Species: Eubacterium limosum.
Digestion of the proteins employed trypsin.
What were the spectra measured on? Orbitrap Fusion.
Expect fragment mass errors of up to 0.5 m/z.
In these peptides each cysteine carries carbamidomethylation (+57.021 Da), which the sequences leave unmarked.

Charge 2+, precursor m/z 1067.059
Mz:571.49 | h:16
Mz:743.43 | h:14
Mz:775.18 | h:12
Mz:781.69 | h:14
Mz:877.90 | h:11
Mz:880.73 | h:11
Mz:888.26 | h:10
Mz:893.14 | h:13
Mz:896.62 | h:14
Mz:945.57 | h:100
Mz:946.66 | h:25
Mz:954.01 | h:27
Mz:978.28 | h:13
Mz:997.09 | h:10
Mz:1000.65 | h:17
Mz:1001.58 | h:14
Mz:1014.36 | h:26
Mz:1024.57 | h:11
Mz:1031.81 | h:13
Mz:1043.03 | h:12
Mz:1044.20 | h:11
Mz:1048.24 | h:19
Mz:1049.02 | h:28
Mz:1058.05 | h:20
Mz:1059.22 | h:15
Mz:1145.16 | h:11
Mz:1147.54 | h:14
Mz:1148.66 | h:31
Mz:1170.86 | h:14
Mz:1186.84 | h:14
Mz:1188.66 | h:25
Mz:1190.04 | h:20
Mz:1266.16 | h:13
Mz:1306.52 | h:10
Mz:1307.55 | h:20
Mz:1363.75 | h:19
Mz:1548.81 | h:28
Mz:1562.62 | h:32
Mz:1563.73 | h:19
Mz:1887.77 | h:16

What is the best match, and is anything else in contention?
LINEDNASEFKEGDILVVK, probability 0.99

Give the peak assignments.
571.49 y5
743.43 y7
775.18 y14^2
954.01 y17^2
1000.65 y9
1001.58 y9 M+1
1058.05 precursor-18^2
1147.54 y10
1363.75 y12
1548.81 y14
1562.62 b14
1563.73 b14 M+1
1887.77 b17

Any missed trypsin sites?
Yes: after K11 (1 in all).